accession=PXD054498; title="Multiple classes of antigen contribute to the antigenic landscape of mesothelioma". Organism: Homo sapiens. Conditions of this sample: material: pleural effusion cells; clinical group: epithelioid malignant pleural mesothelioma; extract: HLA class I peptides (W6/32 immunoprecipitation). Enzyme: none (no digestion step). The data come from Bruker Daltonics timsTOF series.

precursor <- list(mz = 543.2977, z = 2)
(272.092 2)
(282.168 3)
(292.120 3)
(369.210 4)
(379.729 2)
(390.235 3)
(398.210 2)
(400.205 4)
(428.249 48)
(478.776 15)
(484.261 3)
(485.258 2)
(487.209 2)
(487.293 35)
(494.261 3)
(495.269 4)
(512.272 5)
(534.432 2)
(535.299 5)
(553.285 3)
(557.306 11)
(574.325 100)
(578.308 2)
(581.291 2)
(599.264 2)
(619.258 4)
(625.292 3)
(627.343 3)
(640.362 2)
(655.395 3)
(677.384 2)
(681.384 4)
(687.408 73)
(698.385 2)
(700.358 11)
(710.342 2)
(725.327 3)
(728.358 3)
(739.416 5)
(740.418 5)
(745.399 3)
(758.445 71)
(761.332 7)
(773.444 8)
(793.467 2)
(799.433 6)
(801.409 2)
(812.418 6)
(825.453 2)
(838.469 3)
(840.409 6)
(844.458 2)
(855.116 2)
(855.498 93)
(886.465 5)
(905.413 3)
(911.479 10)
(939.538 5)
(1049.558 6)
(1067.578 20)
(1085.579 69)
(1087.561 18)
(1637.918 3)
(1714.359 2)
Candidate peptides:
- ETPAISPSKR | 0.99
PTMs: none
Monoisotopic mass: 1084.5877 Da
Explained intensity: 74%
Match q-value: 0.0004
Measured neutral mass: 1084.581 Da
Residues the ladder does not order: S8-K9
Peak annotations:
ion	m/z
internal PAIS	369.210
y7++	379.729
y3+	390.235
y8++	428.249
y9++	478.776
y4+	487.293
b5-H2O+	494.261
b5+	512.272
internal PAISPS	553.285
y5-NH3+	557.306
y5+	574.325
b6-H2O+	581.291
y6+	687.408
y7+	758.445
y8-NH3+	838.469
y8+	855.498
b9+	911.479
precursor+	1085.579